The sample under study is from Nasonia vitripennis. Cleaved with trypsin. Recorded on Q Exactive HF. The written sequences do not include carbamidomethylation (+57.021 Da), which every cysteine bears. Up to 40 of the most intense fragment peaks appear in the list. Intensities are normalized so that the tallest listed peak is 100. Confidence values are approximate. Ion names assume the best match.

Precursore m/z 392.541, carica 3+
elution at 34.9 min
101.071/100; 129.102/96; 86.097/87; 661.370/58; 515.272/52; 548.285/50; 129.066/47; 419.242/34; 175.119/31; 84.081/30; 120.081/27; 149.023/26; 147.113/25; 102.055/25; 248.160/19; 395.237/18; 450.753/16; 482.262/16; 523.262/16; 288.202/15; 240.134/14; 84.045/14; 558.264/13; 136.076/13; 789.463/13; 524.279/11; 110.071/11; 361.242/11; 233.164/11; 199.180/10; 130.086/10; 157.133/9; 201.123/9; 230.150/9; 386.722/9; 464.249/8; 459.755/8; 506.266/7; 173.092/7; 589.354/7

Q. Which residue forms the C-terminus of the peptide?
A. Arginine, symbol R.

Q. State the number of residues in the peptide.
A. It has 10 residues.

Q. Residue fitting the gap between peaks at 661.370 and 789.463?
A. The observed gap, 128.093, agrees with the residue mass of lysine (K), 128.095.

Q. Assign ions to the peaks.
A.
E-H2O immonium 84.045
K-NH3 immonium 84.081
L/I immonium 86.097
a2 101.071
E immonium 102.055
b2 129.066
y1 175.119
y2 288.202
y6-NH3²⁺ 386.722
y6²⁺ 395.237
y3 419.242
y7-H2O²⁺ 450.753
y7²⁺ 459.755
y8-H2O²⁺ 515.272
y8²⁺ 524.279
y4 548.285
y5 661.370
y6 789.463

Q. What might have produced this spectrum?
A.
1. GAEEKLEMIR, very strong

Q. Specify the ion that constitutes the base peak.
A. m/z: 101.071 | Ion: a2 | Description: the first 2 residues (GA), charge 1+, minus CO

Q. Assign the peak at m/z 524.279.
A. Peak at m/z 524.279, assigned y8²⁺: the last 8 residues (EEKLEMIR), charge 2+.

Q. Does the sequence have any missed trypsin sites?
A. 1, C-terminal to K5.

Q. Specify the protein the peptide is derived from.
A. 14-3-3 protein epsilon (100114066, A0A7M7H8P9), residues 74 to 83.